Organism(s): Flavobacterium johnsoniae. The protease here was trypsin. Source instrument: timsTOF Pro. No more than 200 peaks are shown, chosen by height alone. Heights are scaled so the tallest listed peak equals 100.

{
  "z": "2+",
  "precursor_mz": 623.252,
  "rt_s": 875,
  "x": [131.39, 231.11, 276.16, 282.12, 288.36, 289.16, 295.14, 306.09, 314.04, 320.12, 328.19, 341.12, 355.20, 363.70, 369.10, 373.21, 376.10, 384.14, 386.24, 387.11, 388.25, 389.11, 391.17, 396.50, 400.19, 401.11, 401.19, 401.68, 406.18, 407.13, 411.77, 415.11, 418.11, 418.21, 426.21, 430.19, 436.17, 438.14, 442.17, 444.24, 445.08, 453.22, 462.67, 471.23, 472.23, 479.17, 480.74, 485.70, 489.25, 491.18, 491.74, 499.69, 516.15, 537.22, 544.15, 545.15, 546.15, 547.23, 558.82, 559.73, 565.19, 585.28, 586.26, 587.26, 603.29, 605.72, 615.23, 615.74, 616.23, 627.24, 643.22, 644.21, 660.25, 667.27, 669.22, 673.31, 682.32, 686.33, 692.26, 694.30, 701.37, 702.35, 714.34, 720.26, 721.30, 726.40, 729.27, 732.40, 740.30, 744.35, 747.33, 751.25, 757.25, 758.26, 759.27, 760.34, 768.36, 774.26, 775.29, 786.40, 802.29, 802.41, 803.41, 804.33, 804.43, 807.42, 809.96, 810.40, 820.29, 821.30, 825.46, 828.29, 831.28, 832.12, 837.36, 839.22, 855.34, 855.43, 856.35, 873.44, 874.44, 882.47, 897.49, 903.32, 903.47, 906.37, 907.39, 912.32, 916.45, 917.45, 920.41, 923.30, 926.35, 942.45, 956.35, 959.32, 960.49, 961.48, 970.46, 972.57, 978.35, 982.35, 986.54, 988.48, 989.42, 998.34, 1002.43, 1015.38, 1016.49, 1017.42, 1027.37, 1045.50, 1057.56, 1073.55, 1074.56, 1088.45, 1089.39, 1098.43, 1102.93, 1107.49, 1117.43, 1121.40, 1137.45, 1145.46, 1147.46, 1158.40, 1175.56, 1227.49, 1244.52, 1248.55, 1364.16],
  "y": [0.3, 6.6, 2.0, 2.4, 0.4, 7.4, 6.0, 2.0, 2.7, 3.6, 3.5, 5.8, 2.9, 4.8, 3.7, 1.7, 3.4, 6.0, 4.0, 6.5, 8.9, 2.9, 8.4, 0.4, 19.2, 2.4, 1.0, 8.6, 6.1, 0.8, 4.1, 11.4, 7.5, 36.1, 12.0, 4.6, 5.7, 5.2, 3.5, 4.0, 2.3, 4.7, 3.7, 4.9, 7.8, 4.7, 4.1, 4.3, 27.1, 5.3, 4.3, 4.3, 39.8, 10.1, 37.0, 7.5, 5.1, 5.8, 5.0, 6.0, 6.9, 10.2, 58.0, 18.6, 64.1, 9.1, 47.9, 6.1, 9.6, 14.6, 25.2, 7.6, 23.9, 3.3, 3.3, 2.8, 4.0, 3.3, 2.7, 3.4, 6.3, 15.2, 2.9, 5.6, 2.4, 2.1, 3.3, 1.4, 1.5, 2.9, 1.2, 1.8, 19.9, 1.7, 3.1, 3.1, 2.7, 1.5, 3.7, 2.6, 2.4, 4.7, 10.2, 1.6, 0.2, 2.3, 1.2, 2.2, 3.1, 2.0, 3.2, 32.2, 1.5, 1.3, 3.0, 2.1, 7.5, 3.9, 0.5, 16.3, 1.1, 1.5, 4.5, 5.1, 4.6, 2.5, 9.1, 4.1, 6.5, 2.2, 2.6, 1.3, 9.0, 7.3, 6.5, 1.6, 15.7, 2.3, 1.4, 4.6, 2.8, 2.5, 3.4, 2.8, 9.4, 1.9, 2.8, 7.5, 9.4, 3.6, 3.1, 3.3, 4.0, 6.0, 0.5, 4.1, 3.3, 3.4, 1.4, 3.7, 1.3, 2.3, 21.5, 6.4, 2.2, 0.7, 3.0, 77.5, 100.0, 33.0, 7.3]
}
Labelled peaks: 289.16: y2 +NR, 418.21: y3 +E, 489.25: y4 +A, 603.29: y5 +N, 702.35: y6 +V, 855.34: y7 +E[Cation:Al], 1015.38: y8 +C[Carbamidomethyl], 544.15: b4, 643.22: b5 +V, 757.25: b6 +N, 828.29: b7 +A, 400.19: y3-H2O, 471.23: y4-H2O, 585.28: y5-H2O, 586.26: y5-NH3, 499.69: y8-NH3(2+), 516.15: a4, 401.19: y3-H2O+i, 587.26: y5-NH3+i, 644.21: b5+i, 758.26: b6+i
Best hit: VMC[Carbamidomethyl]EVNAENR + an aluminium ion in place of three protons (+23.958 Da) (site open) (prob. 90%)
Protein match: Small ribosomal subunit protein uS9 (rpsI, A0A1M6R974); Position in protein: 84-93; Observed mass: 1244.489 Da